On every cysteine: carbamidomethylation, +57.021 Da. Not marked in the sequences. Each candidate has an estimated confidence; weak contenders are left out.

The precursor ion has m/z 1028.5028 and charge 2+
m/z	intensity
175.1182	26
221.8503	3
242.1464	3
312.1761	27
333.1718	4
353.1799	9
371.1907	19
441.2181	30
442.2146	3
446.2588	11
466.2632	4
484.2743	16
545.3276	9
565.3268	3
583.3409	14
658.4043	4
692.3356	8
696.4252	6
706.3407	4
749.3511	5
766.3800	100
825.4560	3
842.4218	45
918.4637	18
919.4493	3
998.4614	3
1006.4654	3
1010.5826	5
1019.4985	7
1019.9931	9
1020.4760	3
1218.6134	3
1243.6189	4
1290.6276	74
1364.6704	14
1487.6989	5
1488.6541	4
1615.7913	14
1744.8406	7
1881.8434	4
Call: GSLDYRPLTTADPIDEHR
Match probability: 0.90
Formula: C88H138N26O31
Monoisotopic mass: 2055.0021 Da
Precursor error: -5.4 ppm
Matched intensity: 72%
Backbone bonds with an ion: 6 of 17
From protein: Kinesin-like protein KIF2A (Kif2a, P28740)
Protein's organism: Mus musculus
Neutral mass: 2054.991 Da
What each peak is: {"y1": 175.1182, "y2": 312.1761, "y3": 441.2181, "internal-PLTTA": 484.2743, "b6": 692.3356, "y6-NH3": 749.3511, "y6": 766.3800, "y14^2+": 842.4218, "parent-H2O^2+": 1019.4985, "parent-NH3^2+": 1019.9931, "b12": 1290.6276, "y12": 1364.6704, "b15": 1615.7913, "b16": 1744.8406}

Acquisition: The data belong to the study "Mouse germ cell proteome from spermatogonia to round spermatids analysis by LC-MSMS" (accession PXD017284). Sample: Mus musculus. Sample conditions: material: male germ cells; fraction: fraction 1. The digestion used trypsin. Acquisition: HCD on Q Exactive HF.